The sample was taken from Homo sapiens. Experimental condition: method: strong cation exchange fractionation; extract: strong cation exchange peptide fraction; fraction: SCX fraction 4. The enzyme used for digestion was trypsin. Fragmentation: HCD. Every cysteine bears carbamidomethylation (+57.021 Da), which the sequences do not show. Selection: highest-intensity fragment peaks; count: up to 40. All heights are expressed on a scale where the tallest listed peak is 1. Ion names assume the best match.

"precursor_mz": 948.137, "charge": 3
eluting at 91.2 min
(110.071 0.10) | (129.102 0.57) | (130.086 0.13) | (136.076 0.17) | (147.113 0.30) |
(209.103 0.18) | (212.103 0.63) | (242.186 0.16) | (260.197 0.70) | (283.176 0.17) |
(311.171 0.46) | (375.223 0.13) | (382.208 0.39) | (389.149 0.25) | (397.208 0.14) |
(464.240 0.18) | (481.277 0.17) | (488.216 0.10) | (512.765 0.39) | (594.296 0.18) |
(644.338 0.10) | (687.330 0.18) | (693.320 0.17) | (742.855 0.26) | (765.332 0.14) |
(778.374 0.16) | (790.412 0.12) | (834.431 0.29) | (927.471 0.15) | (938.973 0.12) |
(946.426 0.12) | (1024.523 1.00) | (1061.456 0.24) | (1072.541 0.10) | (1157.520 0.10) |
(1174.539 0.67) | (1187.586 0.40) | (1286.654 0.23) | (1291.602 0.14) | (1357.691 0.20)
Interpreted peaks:
147.113  y1
260.197  y2
375.223  y3
790.412  y7
927.471  y8
464.240  y8++
1024.523  y9
512.765  y9++
1187.586  y10
594.296  y10++
1286.654  y11
1357.691  y12
834.431  y15++
389.149  b3
488.216  b4
946.426  b8
1061.456  b9
1174.539  b10
693.320  b12++
742.855  b13++
778.374  b14++
1291.602  b23++
129.102  y1-H2O
130.086  y1-NH3
242.186  y2-H2O
1157.520  b10-NH3
212.103  internal-PN
311.171  internal-PNV
382.208  internal-PNVA
481.277  internal-PNVAV
644.338  internal-PNVAVY
110.071  Imm-H
136.076  Imm-Y
Candidate: IDCVSKNEDIPNVAVYPHNGMIDLK via the M+1 peak (0.90)
Formula: C123H197N33O40S2
Theoretical neutral mass: 2840.3837 Da
Explained intensity: 90%
Source protein: Sodium/potassium-transporting ATPase subunit beta-3 (ATP1B3, P54709)
Location: 189-213
Observed mass: 2841.389 Da (M+1 peak)